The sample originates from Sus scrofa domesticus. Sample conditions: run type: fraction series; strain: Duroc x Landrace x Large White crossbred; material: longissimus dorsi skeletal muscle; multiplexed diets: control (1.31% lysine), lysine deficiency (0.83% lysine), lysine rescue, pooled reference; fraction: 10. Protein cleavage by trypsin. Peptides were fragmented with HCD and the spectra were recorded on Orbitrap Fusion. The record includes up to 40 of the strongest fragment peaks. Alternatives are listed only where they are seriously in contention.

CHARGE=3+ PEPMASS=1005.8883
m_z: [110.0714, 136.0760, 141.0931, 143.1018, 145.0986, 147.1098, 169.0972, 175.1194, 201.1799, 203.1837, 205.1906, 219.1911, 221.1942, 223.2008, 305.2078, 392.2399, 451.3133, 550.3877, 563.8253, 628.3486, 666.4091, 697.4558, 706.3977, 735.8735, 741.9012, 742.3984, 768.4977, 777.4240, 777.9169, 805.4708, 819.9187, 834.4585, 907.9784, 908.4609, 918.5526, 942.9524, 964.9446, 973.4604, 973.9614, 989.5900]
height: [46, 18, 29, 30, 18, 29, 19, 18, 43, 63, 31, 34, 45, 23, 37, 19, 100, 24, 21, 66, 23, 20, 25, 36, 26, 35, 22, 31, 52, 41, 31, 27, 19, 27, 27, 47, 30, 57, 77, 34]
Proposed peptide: (itraq8)-SLSNVIAHEISHSWTGNLVTNK(itraq8) [90%]
Modified residues: an iTRAQ 8-plex tag on the N-terminus and an iTRAQ 8-plex tag on K22
Formula: C119[13C]14H215N37[15N]2O40
Mass error: +1.1 ppm
Intensity explained: 29%
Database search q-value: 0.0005
Ion assignments:
110.07 imm(H)
392.24 b1
451.31 y1
563.83 b8++
628.35 b9++
666.41 y3
706.40 b4
805.47 b5
918.55 b6
989.59 b7